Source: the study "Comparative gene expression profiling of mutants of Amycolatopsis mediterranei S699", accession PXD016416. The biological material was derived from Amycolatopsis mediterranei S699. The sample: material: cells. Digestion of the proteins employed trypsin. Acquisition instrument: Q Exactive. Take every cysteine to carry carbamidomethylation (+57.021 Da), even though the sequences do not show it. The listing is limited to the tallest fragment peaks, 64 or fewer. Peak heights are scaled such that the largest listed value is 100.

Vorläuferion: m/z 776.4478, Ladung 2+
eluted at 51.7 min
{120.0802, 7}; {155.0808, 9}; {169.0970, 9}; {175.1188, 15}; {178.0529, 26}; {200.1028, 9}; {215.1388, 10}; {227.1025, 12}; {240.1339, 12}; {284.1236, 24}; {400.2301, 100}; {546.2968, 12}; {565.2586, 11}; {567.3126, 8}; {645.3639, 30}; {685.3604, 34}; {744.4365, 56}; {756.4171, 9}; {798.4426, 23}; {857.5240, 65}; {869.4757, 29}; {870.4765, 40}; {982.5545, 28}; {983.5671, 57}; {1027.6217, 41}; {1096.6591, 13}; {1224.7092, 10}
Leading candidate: VSAAQLLAIGIDPQR
Conf.: fairly high
Formula: C68H118N20O21
Error: +1.9 ppm
Cleavages seen: 6 of 14
Organism: Amycolatopsis mediterranei
Precursor neutral mass: 1550.881 Da
Matched peaks:
y3 400.2301
y6 685.3604
y8 869.4757
y9 982.5545
y7 798.4426
y1 175.1188
b3-H2O 240.1339
b2-H2O 169.0970